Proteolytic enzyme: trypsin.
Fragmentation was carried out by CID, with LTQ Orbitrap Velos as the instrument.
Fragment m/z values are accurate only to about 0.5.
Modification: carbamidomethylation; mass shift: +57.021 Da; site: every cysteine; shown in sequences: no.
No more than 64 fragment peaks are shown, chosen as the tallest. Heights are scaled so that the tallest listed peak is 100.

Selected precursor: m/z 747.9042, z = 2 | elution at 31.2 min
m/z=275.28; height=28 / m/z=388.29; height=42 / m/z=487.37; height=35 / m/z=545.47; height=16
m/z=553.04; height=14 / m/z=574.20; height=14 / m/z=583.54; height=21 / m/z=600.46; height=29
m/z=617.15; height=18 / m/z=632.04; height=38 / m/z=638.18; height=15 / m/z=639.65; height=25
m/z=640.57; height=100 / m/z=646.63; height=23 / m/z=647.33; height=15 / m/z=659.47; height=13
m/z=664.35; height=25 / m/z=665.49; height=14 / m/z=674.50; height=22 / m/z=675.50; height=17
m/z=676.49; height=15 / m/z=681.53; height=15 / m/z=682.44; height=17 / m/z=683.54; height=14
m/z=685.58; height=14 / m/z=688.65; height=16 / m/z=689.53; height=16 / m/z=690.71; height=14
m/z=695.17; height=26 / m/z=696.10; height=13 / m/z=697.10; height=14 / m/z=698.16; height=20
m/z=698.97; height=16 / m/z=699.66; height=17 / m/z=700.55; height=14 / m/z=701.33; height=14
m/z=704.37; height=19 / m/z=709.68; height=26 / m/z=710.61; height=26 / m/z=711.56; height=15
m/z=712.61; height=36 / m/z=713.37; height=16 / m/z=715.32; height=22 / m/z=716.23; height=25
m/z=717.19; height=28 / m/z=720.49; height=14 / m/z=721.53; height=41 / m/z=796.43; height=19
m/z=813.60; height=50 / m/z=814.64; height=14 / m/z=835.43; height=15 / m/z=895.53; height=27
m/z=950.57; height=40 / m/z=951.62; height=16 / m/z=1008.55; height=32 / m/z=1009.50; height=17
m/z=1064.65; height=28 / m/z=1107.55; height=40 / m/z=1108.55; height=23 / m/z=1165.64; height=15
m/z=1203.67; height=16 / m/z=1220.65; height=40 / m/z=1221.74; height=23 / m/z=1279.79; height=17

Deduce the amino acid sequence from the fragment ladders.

The precursor appears at m/z 747.9042 with charge 2+; its neutral mass is 1493.794 Da.

From a start of water plus a proton (19.018), the y ions read from the C-terminal end:
y(n) 275.28: +256.26 = perhaps K/Q + K/Q
y(n) 388.29: +113.01 = L/I
y(n) 487.37: +99.08 = V
y(n) 600.46: +113.09 = L/I
y(n) 813.60: +213.14 = a gap consistent with G + R, or N + V
y(n) 950.57: +136.97 = H
y(n) 1064.65: +114.08 = N
y(n) 1165.64: +100.99 = T
y(n) 1279.79: +114.15 = N
Going from the last y ion to the whole peptide (MH+): 215.01 = a gap consistent with K/Q + S, or N + T

Series: b; read from: N-terminus; start: a proton (1.007):
b(n) 796.43: +795.42 = an unresolved gap
b(n) 895.53: +99.10 = V
b(n) 1008.55: +113.02 = L/I
b(n) 1107.55: +99.00 = V
b(n) 1220.65: +113.10 = L/I
Last b ion to MH+ minus water: 256.14 = perhaps K/Q + K/Q

Given the precursor mass, the b ion at 796.43 and the y ion at 813.60 break bonds that are 114.22 apart: N

These steps get as far as [215.01]NTNHNVLVL[256.26], leaving the gaps open. Mass does not tell L from I, so L stands for either.

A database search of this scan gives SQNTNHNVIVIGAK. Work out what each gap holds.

SQ accounts for the 215.01 gap (calc. 215.091).
GAK accounts for the 256.26 gap (calc. 256.154).
Calculated mass 1493.795 Da; observed 1493.794 Da.

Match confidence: firm, 99%
Peak labels: {"y3": 275.28, "y4": 388.29, "y5": 487.37, "y11^2": 583.54, "y6": 600.46, "y12^2": 640.57, "b6-H2O": 664.35, "b6-H2O 13C": 665.49, "y7-NH3 or b6": 682.44, "b7": 796.43, "y8": 813.60, "y8 13C": 814.64, "b8": 895.53, "y9": 950.57, "y9 13C": 951.62, "b9": 1008.55, "b9 13C": 1009.50, "y10": 1064.65, "b10": 1107.55, "b10 13C": 1108.55, "y11": 1165.64, "b11-NH3": 1203.67, "b11": 1220.65, "b11 13C": 1221.74, "y12": 1279.79}